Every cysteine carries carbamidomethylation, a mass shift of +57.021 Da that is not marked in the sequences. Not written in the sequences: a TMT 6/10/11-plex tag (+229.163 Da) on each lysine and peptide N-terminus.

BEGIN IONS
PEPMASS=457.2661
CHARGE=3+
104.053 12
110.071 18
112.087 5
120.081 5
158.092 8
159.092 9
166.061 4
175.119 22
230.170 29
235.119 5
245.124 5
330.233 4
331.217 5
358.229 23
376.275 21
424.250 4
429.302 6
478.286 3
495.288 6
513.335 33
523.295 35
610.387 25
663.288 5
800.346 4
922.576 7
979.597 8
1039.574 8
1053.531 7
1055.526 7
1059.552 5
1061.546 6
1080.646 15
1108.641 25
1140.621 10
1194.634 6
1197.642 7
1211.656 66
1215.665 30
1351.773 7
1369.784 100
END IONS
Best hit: TFSKGESR
Posterior probability: 0.99
Not ruled out: none found
Chemical formula: C54[13C]8H102N14[15N]2O18
Error: -0.2 ppm
Backbone bonds with an ion: 6 of 7
From protein: SAM and SH3 domain-containing protein 1 (SASH1, O94885)
Species: Homo sapiens
Observed mass: 1368.776 Da
Stretches of unproven order: S3-K4
Interpreted peaks: imm(R-17) 112.09; imm(F) 120.08; y1-17 158.09; y1 175.12; intact tag 230.17; y2-17 245.12; b1 331.22; b2 478.29; b4 922.58; b5 979.60; y7 1039.57; a6 1080.65; b6 1108.64; precursor 1369.78

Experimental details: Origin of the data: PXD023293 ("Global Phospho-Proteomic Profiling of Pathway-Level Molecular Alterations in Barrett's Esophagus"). The sample was prepared from Homo sapiens. The sample: material: esophageal biopsy; multiplexed: Barrett's esophagus, paired adjacent normal and non-Barrett's control biopsies. The digest was prepared with trypsin. Data were collected on Q Exactive HF-X. Note that fragments of known charge are reported as if singly charged.